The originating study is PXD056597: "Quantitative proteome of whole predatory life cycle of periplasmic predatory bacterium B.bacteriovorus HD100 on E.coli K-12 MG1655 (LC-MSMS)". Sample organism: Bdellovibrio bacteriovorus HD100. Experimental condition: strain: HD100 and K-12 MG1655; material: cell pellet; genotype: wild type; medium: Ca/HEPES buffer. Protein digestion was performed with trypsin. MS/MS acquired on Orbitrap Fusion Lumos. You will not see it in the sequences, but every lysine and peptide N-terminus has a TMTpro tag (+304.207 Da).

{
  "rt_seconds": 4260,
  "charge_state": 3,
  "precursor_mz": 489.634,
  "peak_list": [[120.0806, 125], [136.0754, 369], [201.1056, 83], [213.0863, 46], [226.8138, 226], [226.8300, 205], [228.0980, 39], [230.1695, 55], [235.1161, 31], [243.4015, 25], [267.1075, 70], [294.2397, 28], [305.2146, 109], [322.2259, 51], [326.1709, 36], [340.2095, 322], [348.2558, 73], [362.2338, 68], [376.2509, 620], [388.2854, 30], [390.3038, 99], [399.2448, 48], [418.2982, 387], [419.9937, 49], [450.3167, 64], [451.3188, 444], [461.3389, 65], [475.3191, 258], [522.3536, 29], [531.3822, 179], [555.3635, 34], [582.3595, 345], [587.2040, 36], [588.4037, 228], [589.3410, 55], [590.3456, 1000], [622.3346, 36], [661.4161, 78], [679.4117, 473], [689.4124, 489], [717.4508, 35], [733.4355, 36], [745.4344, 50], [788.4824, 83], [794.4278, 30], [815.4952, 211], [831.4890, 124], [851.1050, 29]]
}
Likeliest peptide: GLDVVPMK (very strong, 99%)
Calculated monoisotopic mass: 1465.8824 Da
Matched intensity: 48%
Protein match: Short chain dehydrogenase (atsC, Q6MHI6)
Protein positions: 50-57
Fragment ions: [(305.21, "cleaved tag"), (340.21, "y3++"), (362.23, "b1"), (451.32, "y1"), (475.32, "b2"), (582.36, "y2"), (590.35, "b3"), (661.42, "a4"), (679.41, "y3"), (689.41, "b4"), (788.48, "b5")]